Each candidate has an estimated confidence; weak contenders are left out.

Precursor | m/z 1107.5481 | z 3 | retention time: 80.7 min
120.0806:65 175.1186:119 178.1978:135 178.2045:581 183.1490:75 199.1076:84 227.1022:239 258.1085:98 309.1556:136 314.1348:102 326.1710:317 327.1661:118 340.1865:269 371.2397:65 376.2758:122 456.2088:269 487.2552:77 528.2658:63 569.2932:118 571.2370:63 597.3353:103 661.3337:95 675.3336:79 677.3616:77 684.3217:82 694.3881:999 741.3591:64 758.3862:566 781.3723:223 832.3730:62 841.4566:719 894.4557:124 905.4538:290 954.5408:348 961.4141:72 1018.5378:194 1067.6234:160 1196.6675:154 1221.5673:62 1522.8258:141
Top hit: TSPELFSEEEFLPLDPTQELIFPPELM(ox)R 85%
Mods: oxidation on M27
Formula: C152H230N32O49S
Precursor mass error: +0.4 ppm
Intensity explained: 55%
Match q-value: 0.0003
Residues whose order the peaks leave open: T1-L5, S7-L20, P24-M27
Annotation: y1+ 175.1186; y5+ 661.3337; y6+ 758.3862; y7+ 905.4538; y8+ 1018.5378; b5+ 528.2658; b6+ 675.3336; y3-CH4SO+ 371.2397; y5-CH4SO+ 597.3353; y6-CH4SO+ 694.3881; y6-NH3+ 741.3591; y7-CH4SO+ 841.4566; y8-CH4SO+ 954.5408; y9-CH4SO+ 1067.6234; y10-CH4SO+ 1196.6675; y13-CH4SO+ 1522.8258; immonium F 120.0806

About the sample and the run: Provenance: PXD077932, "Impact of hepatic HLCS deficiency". The specimen is from Mus musculus. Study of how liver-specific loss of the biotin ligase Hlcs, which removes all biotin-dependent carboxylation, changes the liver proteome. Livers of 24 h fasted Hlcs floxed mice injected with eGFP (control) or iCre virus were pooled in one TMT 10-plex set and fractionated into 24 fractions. Conditions of this sample: run type: fraction series; material: liver; genotype: Hlcs floxed; time: 24 h fasted; tmt mix: eGFP-injected control and iCre-injected Hlcs liver knockout; fraction: 18. Proteins were subjected to digestion with trypsin. Spectra were recorded on Orbitrap Fusion Lumos using HCD fragmentation.